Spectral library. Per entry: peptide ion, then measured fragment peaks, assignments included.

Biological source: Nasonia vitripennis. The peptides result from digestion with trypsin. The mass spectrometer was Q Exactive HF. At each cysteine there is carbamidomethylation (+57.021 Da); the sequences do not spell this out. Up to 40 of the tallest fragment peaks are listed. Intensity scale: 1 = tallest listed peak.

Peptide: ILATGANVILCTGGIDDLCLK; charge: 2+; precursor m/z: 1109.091
199.180 (0.160) = a2, 227.175 (0.214) = b2,
233.164 (0.243), 261.159 (0.302),
283.144 (0.119), 408.229 (0.156),
414.234 (0.123), 420.227 (0.205) = y3,
443.224 (0.137), 514.261 (0.125),
533.311 (0.243) = y4, 572.215 (0.139),
610.322 (0.151), 624.335 (0.138) = b7-NH3,
627.345 (0.173), 641.362 (0.144) = b7,
643.254 (0.151), 648.338 (0.215) = y5,
722.421 (0.211) = b8-H2O, 723.410 (0.225),
740.429 (0.417) = b8, 753.296 (0.103),
763.378 (0.333), 820.419 (0.589),
836.496 (0.116), 853.515 (0.142) = b9,
933.493 (0.403), 990.491 (0.391) = y9,
1091.538 (0.389) = y10, 1096.565 (0.188),
1243.635 (0.189), 1251.572 (0.681) = y11,
1364.654 (1.000) = y12, 1477.739 (0.850) = y13,
1503.785 (0.118), 1576.805 (0.177) = y14,
1690.850 (0.202) = y15, 1818.922 (0.121) = y17,
1819.903 (0.108), 1821.813 (0.416)
Assignment confidence: probable, 90%

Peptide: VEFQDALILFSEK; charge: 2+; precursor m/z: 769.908
120.081 (1.000) = imm F, 129.102 (0.314) = y1-H2O,
136.075 (0.352), 147.112 (0.246) = y1,
165.102 (0.234), 175.118 (0.255),
201.123 (0.783) = a2, 207.112 (0.222) = int. FS-CO,
211.144 (0.186), 212.102 (0.318),
229.118 (0.957) = b2, 233.164 (0.216) = int. LF-CO,
235.107 (0.187) = int. FS, 242.150 (0.147),
261.159 (0.326) = int. LF, 276.130 (0.299),
308.159 (0.215), 325.186 (0.783),
363.186 (0.309) = y3, 364.148 (0.144) = int. FSE,
391.158 (0.188) = int. FQD, 438.270 (0.251),
510.254 (0.392) = y4, 623.338 (0.535) = y5,
674.421 (0.205), 676.389 (0.164),
736.425 (0.373) = y6, 822.451 (0.257),
849.508 (0.282) = y7, 860.501 (0.494),
920.545 (0.277) = y8, 988.557 (0.588),
1035.569 (0.669) = y9, 1101.641 (0.821),
1146.600 (0.164) = y10-NH3, 1148.594 (0.187),
1163.630 (0.240) = y10, 1178.530 (0.146),
1214.720 (0.387), 1310.698 (0.339) = y11
Assignment confidence: secure, 99%